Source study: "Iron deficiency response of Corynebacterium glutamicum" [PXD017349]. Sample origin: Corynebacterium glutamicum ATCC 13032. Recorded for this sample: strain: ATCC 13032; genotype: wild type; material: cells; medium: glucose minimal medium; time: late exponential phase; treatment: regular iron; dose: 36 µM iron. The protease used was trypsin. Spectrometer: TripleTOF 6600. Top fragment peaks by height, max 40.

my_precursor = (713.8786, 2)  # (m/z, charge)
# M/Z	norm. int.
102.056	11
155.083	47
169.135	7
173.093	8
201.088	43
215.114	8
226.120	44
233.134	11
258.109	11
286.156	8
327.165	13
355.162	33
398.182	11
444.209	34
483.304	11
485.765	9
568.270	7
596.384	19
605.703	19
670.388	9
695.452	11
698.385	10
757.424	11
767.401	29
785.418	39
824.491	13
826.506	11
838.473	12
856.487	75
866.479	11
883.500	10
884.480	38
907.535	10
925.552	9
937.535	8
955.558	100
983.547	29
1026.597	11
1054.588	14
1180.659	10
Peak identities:
* 955.558 = a9
* 856.487 = a8
* 226.120 = PGA internal
* 201.088 = y2-H2O
* 785.418 = b7
* 884.480 = b8
* 444.209 = y5
* 355.162 = PGAE internal
* 983.547 = b9
* 767.401 = b7-H2O
* 757.424 = a7
* 258.109 = GAE internal
* 102.056 = a1
* 866.479 = b8-H2O
* 698.385 = b6
* 670.388 = a6
* 286.156 = b2
* 568.270 = b5-NH3
Candidates:
#1 ERELGLSVVPGAEA	0.90
PTMs: none
Calculated mass: 1425.7464 Da
Intensity explained: 66%
Protein: Large ribosomal subunit protein uL29 (rpmC, Q8NSZ9)
Location: 63-76
Precursor neutral mass: 1425.743 Da